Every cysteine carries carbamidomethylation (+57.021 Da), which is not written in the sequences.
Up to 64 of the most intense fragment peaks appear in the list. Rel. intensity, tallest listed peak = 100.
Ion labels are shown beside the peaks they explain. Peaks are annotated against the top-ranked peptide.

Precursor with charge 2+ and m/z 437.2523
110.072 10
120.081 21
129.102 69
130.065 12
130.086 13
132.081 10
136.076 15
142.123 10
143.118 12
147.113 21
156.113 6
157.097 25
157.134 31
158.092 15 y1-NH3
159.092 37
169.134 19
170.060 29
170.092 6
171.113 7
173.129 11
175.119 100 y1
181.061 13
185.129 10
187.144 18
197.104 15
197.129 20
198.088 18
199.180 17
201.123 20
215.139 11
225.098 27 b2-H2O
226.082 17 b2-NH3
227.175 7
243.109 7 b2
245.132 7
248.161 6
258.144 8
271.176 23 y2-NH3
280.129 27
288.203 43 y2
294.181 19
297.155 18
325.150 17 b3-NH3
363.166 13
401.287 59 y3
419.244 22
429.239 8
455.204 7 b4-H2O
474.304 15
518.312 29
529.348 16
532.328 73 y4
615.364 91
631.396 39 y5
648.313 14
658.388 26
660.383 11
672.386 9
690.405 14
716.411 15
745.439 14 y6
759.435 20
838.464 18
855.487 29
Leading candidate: QNVMLLR (secure)
Modified residues: none
Calculated monoisotopic mass: 872.4902 Da
Error: -0.2 ppm
Matched intensity: 32%
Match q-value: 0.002

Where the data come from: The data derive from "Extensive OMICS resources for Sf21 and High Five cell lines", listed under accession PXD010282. Organisms in this study: Spodoptera frugiperda and Trichoplusia ni. Conditions of this sample: strain: Sf21; material: cells; extract: tryptic peptides, high pH reversed-phase prefractionated; method: MaxQuant Andromeda peak list, HCD FTMS. Protein cleavage by trypsin. Peaks come from MaxQuant's processed lists, in which most multiply charged fragments are given as 1+.